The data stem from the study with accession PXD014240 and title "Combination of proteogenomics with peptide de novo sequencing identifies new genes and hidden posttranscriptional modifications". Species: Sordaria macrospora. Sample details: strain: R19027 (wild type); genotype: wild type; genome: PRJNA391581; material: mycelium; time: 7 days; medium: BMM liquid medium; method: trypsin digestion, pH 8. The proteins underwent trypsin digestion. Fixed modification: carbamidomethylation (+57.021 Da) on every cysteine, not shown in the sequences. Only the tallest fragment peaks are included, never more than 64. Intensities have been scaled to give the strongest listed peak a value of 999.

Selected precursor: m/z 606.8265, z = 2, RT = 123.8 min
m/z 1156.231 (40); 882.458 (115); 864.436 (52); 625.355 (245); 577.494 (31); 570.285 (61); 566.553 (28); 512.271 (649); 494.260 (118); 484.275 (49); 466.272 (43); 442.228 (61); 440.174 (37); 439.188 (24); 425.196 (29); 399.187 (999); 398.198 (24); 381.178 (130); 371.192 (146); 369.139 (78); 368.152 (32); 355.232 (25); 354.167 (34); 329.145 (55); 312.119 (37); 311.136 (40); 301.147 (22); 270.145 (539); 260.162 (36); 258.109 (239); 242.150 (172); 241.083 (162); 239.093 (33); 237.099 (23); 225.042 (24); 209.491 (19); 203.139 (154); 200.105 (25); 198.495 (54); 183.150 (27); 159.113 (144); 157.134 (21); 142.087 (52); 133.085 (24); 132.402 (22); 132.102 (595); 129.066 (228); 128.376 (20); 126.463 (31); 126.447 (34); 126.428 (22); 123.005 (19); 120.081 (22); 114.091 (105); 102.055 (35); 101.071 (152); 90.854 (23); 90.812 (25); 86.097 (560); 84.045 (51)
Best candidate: (fo)-IQELLQEAGAL (90%)
Formula: C53H89N13O19; Calculated monoisotopic mass: 1211.6398 Da; Explained intensity: 82%; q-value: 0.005; Species: Sordaria macrospora
Annotated peaks:
399.187,b3
512.271,b4
132.102,y1
86.097,L/I immonium
270.145,b2
625.355,b5
258.109,internal-QE
129.066,internal-AG
242.150,a2
203.139,y2
101.071,Q immonium
371.192,a3
381.178,b3-H2O
494.260,b4-H2O
882.458,b7
114.091,a1
570.285,y6-H2O
442.228,y5-H2O
329.145,internal-QEA
142.087,b1
84.045,E-H2O immonium
484.275,a4
311.136,internal-QEA-H2O
260.162,y3
102.055,E immonium
200.105,internal-AGA
355.232,internal-LLQ